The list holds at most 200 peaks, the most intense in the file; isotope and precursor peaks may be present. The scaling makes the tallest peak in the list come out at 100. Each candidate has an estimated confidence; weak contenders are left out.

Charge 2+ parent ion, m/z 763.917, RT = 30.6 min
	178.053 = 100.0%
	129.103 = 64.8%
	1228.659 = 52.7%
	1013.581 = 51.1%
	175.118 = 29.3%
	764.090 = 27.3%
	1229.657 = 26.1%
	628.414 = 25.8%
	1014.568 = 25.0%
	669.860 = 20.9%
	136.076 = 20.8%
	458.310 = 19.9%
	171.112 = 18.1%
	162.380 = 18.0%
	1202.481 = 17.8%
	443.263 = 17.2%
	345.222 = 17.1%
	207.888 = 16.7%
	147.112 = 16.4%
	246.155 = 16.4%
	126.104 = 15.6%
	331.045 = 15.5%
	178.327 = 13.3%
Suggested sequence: VAQSQGNDVAVLVAR
Certainty: 99%
Mods: none
Formula: C64H111N21O22
Calculated mass: 1525.8213 Da
Backbone bonds with an ion: 8 of 14
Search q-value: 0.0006
Protein: Envoplakin (LOC106607014, A0A1S3S3S7)
Protein's organism: Salmo salar
Measured neutral mass: 1525.819 Da
Ions assigned: 175.118 -> y1 | 246.155 -> y2 | 345.222 -> y3 | 458.310 -> y4 | 628.414 -> y6 | 1013.581 -> y10 | 1228.659 -> y12 | 171.112 -> b2 | 669.860 -> y13-H2O^2 | 1229.657 -> y12 13C

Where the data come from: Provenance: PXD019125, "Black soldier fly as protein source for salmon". The sample under study is from Salmo salar. Digestion protease: trypsin. How were the spectra acquired? On Q Exactive, using HCD.